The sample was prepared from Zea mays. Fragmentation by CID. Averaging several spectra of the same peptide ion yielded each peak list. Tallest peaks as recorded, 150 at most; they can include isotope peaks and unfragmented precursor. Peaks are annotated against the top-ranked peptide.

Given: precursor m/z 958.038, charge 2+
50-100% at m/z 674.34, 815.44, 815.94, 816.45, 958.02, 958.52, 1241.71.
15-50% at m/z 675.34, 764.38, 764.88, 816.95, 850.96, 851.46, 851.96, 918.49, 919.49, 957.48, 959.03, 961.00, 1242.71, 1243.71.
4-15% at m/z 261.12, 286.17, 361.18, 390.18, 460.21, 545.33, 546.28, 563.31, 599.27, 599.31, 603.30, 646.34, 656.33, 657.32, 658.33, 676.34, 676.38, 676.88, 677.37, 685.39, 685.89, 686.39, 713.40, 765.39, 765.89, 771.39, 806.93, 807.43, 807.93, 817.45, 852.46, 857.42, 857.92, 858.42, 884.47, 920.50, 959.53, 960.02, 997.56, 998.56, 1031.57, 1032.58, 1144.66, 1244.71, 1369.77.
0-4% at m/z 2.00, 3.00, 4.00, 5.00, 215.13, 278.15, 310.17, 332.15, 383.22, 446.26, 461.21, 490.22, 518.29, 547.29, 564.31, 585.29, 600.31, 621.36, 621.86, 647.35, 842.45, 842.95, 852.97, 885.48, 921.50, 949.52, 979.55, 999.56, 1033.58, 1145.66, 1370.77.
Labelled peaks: y4 = 446.26, y5 +V = 545.33, y8 +PFE = 918.49, y9 +L = 1031.57, y10 +I = 1144.66, y11++ +P = 621.36, y12 +Q = 1369.77, y12++ = 685.39, y14++ +PY = 815.44, y15++ +A = 850.96, b2 +TL = 215.13, b3 +A = 286.17, b4 +P = 383.22, b5 +Y = 546.28, b6 +Q = 674.34, b7 +P = 771.39, b8 +I = 884.47, b9 +L = 997.56, y12-H2O++ = 676.38, y14-NH3++ = 806.93, y15-NH3++ = 842.45, b6-H2O = 656.33, b9-H2O = 979.55, a5 = 518.29, a6 = 646.34, precursor-NH3++ = 949.52, precursor++ = 958.02, int(PY) = 261.12, int(APY) = 332.15, int(APYQ) = 460.21, int(PYQPI) = 599.31, int(APYQ) M+1 = 461.21, b5 M+1 = 547.29, int(PYQPI) M+1 = 600.31, y11++ M+1 = 621.86, a6 M+1 = 647.35, b6-H2O M+1 = 657.32, b6-H2O M+2 = 658.33, b6 M+1 = 675.34, b6 M+2 = 676.34, y12-H2O++ M+1 = 676.88, y12-H2O++ M+2 = 677.37, y12++ M+1 = 685.89, y12++ M+2 = 686.39, y14-NH3++ M+1 = 807.43, y14-NH3++ M+2 = 807.93, y14++ M+1 = 815.94, y14++ M+2 = 816.45, y14++ M+3 = 816.95, y15-NH3++ M+1 = 842.95, y15++ M+1 = 851.46, y15++ M+2 = 851.96, y15++ M+3 = 852.46, b8 M+1 = 885.48, y8 M+1 = 919.49, y8 M+2 = 920.50, y8 M+3 = 921.50, precursor++ M+1 = 958.52, precursor++ M+2 = 959.03, precursor++ M+3 = 959.53, b9 M+1 = 998.56, b9 M+2 = 999.56, y9 M+1 = 1032.58, y9 M+2 = 1033.58, y10 M+1 = 1145.66, y12 M+1 = 1370.77
Likeliest peptide: TLAPYQPILPFEVLSAR (0.99)
Formula: C91H143N21O24; Calculated monoisotopic mass: 1914.0615 Da; Matched intensity: 77%; Bond coverage: 10 of 16